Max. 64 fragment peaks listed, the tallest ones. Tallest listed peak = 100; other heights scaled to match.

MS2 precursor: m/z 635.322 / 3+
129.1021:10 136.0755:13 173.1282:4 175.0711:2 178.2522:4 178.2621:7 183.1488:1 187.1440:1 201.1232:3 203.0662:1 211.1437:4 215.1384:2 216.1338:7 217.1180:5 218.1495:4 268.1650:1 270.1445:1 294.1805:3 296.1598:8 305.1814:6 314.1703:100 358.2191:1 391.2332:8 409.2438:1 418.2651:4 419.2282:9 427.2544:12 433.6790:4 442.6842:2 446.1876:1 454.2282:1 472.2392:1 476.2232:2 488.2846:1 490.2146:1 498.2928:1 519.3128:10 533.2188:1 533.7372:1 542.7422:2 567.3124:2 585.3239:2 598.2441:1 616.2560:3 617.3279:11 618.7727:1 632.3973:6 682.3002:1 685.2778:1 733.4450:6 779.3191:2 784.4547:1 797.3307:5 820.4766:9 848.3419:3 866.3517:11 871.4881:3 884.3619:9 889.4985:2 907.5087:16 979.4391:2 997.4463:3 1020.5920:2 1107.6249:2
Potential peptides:
#1 DSKDSTYSLSSTLTLSKA (confident, 99%)
Elemental formula: C80H134N20O33; Explained intensity: 37%; Cleavages seen: 13 of 17; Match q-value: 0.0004; Residues whose order the peaks leave open: D1-S2, K3-D4, T6-Y7, K17-A18
Peak annotations: 218.15 [y2] | 305.18 [y3] | 418.27 [y4] | 519.31 [y5] | 632.40 [y6] | 733.45 [y7] | 820.48 [y8] | 907.51 [y9] | 1020.59 [y10] | 1107.62 [y11] | 203.07 [b2] | 446.19 [b4] | 533.22 [b5] | 797.33 [b7] | 884.36 [b8] | 442.68 [b8++] | 997.45 [b9] | 542.74 [b10++] | 201.12 [y2-NH3] | 358.22 [y7-H2O++] | 889.50 [y9-H2O] | 616.26 [b6-H2O] | 779.32 [b7-H2O] | 866.35 [b8-H2O] | 433.68 [b8-H2O++] | 979.44 [b9-H2O] | 533.74 [b10-H2O++] | 175.07 [a2] | 136.08 [Imm-Y]

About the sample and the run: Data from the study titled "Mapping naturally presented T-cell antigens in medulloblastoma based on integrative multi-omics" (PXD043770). Source organism: Homo sapiens. Sample details: material: brain tumor tissue; clinical group: medulloblastoma; extract: HLA class II immunoprecipitation (Tü39 and L243). Protease digestion: not performed. Measured on Orbitrap Fusion Lumos (HCD).